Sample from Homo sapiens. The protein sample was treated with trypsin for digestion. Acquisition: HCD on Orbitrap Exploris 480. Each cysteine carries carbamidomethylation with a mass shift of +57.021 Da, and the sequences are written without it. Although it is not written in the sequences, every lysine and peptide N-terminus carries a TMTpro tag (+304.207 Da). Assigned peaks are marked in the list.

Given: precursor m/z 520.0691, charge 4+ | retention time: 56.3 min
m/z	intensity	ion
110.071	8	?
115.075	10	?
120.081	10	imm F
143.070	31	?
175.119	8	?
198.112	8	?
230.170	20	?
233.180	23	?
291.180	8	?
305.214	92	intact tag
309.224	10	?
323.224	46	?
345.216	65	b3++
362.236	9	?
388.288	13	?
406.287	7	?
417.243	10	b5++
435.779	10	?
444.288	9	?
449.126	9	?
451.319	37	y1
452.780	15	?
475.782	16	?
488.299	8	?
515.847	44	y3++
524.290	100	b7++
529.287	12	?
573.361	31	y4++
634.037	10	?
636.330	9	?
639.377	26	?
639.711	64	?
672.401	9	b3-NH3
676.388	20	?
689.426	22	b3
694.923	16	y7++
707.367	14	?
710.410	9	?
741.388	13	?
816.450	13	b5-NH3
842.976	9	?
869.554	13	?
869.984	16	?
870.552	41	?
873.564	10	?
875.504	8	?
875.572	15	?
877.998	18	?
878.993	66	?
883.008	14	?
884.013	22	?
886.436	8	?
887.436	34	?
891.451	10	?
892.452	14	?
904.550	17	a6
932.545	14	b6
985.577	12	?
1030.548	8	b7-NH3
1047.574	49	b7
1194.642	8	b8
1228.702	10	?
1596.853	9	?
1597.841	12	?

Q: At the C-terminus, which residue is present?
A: Lysine, symbol K.

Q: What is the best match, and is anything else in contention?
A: RLDGSVDFKK [very high, 99%]

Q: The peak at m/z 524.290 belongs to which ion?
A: m/z 524.290 is identified as b7++, representing the first 7 residues (RLDGSVD), charge 2+.

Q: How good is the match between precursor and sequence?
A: The error is -1.9 ppm relative to the theoretical m/z of 520.0701.